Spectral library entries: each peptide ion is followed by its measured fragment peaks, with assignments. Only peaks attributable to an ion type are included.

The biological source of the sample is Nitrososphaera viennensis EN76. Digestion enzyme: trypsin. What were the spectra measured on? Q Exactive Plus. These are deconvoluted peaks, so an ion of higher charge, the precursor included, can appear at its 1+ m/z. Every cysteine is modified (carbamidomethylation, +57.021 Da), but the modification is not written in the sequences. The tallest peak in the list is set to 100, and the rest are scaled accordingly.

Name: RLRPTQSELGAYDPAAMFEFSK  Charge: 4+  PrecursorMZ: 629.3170
1487.760 : 100% b13
1372.734 : 9% b12
1209.670 : 40% b11
1181.676 : 11% a11
1138.631 : 20% b10
1027.490 : 14% y9
930.440 : 13% y8
859.403 : 27% y7
788.370 : 12% y6
657.324 : 15% y5
510.254 : 3% y4
484.765 : 3% b8^2
394.683 : 1% y6^2
381.214 : 10% y3
284.122 : 1% DPA internal
279.096 : 5% YD internal
277.118 : 3% FE internal
240.134 : 6% PAA internal
234.144 : 2% y2
Estimated confidence: very strong, 99%

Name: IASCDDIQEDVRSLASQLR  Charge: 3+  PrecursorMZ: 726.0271
2062.980 : 50% y18
1991.948 : 100% y17
1904.916 : 27% y16
1744.883 : 42% y15
1629.860 : 36% y14
1514.827 : 30% y13
1401.744 : 28% y12
1273.690 : 7% y11
1029.619 : 42% y9
1022.985 : 1% y18-H2O^2
987.474 : 2% y17-H2O^2
774.445 : 2% y7
574.329 : 5% y5
572.825 : 3% y10^2
478.124 : 6% SCDD internal
391.093 : 4% CDD internal
363.097 : 3% SCD internal
272.161 : 5% b3
271.176 : 1% y2-NH3
248.070 : 8% SC internal
185.128 : 43% b2
175.119 : 8% y1
159.076 : 4% AS internal
157.134 : 42% a2
Estimated confidence: very strong, 99%

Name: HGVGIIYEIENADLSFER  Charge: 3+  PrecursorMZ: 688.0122
1080.512 : 15% y9
951.450 : 76% y8
869.451 : 57% b8
740.420 : 13% b7
651.343 : 16% y5
577.347 : 100% b6
538.261 : 28% y4
464.260 : 42% b5
175.119 : 26% y1
Estimated confidence: very strong, 99%

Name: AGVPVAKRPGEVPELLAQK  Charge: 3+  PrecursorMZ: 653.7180
1732.013 : 100% y16
1634.959 : 14% y15
1535.892 : 39% y14
935.542 : 2% y18-H2O^2
798.474 : 16% y7
572.375 : 3% y5
459.296 : 1% y4
346.209 : 11% y3
275.172 : 11% y2
268.166 : 3% PVA internal
258.146 : 8% y2-NH3
257.161 : 4% y2-H2O
228.135 : 10% b3
227.102 : 2% PE internal
197.128 : 12% VP internal
169.134 : 28% VP-CO internal
147.113 : 9% y1
Estimated confidence: very strong, 99%